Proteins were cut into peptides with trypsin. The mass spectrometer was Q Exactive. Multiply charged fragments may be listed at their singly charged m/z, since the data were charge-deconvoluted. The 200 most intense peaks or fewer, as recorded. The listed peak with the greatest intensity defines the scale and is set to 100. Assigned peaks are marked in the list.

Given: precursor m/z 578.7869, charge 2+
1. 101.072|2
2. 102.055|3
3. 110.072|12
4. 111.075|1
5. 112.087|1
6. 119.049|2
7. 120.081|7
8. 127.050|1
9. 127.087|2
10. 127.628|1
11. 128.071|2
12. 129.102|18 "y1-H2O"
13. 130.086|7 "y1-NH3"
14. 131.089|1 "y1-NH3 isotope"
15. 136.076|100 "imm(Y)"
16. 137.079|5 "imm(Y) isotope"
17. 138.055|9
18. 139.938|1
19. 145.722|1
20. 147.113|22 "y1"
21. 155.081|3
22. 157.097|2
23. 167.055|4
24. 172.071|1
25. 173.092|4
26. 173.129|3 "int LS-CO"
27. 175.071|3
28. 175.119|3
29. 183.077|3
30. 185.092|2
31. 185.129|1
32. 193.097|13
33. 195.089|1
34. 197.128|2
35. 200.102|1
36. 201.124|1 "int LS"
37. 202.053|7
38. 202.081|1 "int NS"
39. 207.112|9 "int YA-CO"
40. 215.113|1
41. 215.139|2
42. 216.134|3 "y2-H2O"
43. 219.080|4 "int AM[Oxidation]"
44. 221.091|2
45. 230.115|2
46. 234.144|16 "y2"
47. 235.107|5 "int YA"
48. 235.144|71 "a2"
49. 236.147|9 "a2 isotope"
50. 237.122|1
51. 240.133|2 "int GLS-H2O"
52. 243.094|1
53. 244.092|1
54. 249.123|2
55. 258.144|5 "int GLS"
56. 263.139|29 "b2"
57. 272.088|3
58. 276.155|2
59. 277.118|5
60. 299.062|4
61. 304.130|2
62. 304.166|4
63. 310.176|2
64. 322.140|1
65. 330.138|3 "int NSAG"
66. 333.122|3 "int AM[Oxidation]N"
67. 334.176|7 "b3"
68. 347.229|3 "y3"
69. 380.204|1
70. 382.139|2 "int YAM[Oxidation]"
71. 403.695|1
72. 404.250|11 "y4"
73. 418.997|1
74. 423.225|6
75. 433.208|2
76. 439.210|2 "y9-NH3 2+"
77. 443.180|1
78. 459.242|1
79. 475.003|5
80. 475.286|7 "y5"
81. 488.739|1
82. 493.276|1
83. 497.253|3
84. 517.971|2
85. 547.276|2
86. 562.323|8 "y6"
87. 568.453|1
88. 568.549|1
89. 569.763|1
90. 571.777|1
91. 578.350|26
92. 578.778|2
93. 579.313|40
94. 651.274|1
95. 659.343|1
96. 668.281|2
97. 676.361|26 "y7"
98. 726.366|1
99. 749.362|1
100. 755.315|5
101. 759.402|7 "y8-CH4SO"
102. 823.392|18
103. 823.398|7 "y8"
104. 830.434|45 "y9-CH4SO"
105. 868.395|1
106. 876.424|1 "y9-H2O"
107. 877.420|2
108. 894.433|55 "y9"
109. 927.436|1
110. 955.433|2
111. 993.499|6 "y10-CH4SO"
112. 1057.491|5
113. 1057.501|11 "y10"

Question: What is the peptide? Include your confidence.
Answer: VYAM[Oxidation]NSAGLSK
Assignment confidence: firm, 99%
Other possibilities: none in contention

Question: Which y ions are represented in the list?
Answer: y1, y2, y3, y4, y5, y6, y7, y8, y9 and y10.